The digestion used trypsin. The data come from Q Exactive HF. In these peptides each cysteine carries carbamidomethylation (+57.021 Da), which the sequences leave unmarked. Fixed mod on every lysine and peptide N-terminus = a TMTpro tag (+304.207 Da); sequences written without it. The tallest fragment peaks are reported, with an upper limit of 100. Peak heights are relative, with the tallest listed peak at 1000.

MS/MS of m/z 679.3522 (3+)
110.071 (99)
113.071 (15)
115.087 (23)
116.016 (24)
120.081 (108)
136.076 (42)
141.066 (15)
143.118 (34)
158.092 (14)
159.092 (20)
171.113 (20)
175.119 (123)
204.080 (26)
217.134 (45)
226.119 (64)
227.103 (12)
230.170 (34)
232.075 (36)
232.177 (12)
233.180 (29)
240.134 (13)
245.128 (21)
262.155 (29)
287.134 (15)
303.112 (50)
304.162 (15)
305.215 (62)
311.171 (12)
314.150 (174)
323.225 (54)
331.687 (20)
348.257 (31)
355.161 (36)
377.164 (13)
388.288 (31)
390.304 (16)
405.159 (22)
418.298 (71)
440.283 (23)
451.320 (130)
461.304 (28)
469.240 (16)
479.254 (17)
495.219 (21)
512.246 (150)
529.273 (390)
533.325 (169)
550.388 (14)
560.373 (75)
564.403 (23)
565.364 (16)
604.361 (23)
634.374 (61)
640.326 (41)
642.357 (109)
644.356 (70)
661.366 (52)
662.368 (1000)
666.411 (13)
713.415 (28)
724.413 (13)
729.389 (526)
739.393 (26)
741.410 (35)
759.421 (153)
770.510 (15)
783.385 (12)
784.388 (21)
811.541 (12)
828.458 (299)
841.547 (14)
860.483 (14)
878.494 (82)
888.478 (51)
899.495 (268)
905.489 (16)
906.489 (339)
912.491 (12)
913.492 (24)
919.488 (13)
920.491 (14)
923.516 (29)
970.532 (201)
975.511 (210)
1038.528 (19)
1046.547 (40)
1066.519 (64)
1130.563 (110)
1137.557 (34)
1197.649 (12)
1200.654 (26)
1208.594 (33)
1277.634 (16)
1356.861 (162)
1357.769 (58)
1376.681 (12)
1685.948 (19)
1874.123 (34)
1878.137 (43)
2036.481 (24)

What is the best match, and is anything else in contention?
LDEPFCAAVSIPQER
Probability: 0.99
Next best: none close

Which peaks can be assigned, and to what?
  175.119 y1 +R
  304.162 y2 +E
  529.273 y4 +PQ
  642.357 y5 +I
  729.389 y6 +S
  828.458 y7 +V
  899.495 y8 +A
  970.532 y9 +A
  1130.563 y10 +C
  1277.634 y11 +F
  418.298 b1 +L
  533.325 b2 +D
  662.368 b3 +E
  759.421 b4 +P
  906.489 b5 +F
  1066.519 b6 +C
  1137.557 b7 +A
  1208.594 b8 +A
  158.092 y1-NH3
  287.134 y2-NH3
  512.246 y4-NH3
  644.356 b3-H2O
  741.410 b4-H2O
  888.478 b5-H2O
  1376.681 b10-H2O
  390.304 a1
  634.374 a3
  878.494 a5
  1038.528 a6
  143.118 int. AV-CO
  171.113 int. AV
  204.080 int. CA-CO
  217.134 int. PF-CO
  226.119 int. PQ
  227.103 int. EP
  232.075 int. CA
  245.128 int. PF
  303.112 int. CAA
  355.161 int. PQE
  405.159 int. PFC
  120.081 imm. F
  305.215 whole tag